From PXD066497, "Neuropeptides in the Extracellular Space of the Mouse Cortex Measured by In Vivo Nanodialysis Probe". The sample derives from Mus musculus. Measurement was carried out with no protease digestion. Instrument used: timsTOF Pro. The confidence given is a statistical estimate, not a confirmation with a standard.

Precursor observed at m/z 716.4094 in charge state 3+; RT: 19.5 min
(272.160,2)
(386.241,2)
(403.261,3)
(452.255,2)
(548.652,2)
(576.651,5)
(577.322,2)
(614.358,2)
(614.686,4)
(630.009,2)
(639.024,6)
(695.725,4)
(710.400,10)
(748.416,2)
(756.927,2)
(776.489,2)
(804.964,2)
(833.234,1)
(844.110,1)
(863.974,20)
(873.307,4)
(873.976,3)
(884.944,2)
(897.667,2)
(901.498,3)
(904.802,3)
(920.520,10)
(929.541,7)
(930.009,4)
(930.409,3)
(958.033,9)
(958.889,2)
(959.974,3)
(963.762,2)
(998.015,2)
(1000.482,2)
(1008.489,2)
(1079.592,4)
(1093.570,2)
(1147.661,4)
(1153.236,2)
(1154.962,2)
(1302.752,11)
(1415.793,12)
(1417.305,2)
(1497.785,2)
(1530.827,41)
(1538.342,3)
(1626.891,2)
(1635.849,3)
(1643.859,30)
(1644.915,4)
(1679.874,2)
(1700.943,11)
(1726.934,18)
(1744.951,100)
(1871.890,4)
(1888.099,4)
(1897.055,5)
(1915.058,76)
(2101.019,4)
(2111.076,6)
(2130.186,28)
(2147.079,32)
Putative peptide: VHSKPAREQLGVLDITIGLT
Certainty: strong, 90%
Lower-ranked matches: none close
Molecular formula: C95H163N27O29; Mass error: -2.2 ppm; Share of listed intensity explained: 58%; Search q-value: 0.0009; From protein: Cytochrome c oxidase subunit 8A, mitochondrial (Cox8a, Q64445); Position in protein: 26-45; Species: Mus musculus; Measured neutral mass: 2146.206 Da
Fragment annotation: y4 = 403.261, b4 = 452.255, b13 = 1415.793, b14 = 1530.827, b16 = 1744.951, b17^2 = 929.541, b18 = 1915.058, b18^2 = 958.033, y3-H2O = 272.160, b14-H2O^2 = 756.927, b15-NH3 = 1626.891, b16-H2O = 1726.934, b16-H2O^2 = 863.974, b17-H2O^2 = 920.520, b18-H2O = 1897.055, prec-H2O^3 = 710.400